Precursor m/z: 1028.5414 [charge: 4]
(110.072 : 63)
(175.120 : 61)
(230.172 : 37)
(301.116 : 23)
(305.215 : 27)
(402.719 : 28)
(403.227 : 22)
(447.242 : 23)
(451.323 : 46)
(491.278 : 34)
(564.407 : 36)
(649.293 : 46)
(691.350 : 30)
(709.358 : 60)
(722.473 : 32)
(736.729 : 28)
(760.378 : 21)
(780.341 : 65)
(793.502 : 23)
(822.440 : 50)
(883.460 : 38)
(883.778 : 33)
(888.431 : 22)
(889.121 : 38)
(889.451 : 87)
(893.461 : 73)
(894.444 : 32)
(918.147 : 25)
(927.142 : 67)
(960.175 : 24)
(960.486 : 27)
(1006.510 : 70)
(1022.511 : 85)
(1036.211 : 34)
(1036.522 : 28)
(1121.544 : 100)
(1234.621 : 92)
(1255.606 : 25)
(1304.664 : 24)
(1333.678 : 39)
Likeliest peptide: [TMTpro]-GEMSLAEVQC[Carbamidomethyl]HLDK[TMTpro]EGASNLVIDLIMNASSDR (90%)
Modifications: a TMTpro tag on the N-terminus, carbamidomethylation on C10 and a TMTpro tag on K14; Elemental formula: C160[13C]14H290N44[15N]4O59S3; Calculated monoisotopic mass: 4110.0681 Da; Mass error: +16.6 ppm; Observed mass: 4110.136 Da; Order not shown by the fragments: G1-E2, M3-S4, V8-N19, N27-D31
Annotation:
(110.072 : 63) "imm(H)"
(175.120 : 61) "y1"
(230.172 : 37) "unassigned"
(301.116 : 23) "unassigned"
(305.215 : 27) "cleaved tag"
(402.719 : 28) "unassigned"
(403.227 : 22) "unassigned"
(447.242 : 23) "unassigned"
(451.323 : 46) "unassigned"
(491.278 : 34) "b2"
(564.407 : 36) "unassigned"
(649.293 : 46) "y6"
(691.350 : 30) "b4-H2O"
(709.358 : 60) "b4"
(722.473 : 32) "unassigned"
(736.729 : 28) "unassigned"
(760.378 : 21) "unassigned"
(780.341 : 65) "y7"
(793.502 : 23) "unassigned"
(822.440 : 50) "b5"
(883.460 : 38) "unassigned"
(883.778 : 33) "unassigned"
(888.431 : 22) "unassigned"
(889.121 : 38) "b19+++"
(889.451 : 87) "b19+++ isotope"
(893.461 : 73) "b6"
(894.444 : 32) "unassigned"
(918.147 : 25) "unassigned"
(927.142 : 67) "unassigned"
(960.175 : 24) "unassigned"
(960.486 : 27) "unassigned"
(1006.510 : 70) "y9"
(1022.511 : 85) "b7"
(1036.211 : 34) "unassigned"
(1036.522 : 28) "unassigned"
(1121.544 : 100) "y10"
(1234.621 : 92) "y11"
(1255.606 : 25) "unassigned"
(1304.664 : 24) "unassigned"
(1333.678 : 39) "y12"

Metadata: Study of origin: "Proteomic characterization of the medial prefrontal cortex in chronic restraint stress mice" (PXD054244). The sample analysed here came from Mus musculus. The proteins were cleaved with trypsin. MS used: Orbitrap Fusion Lumos.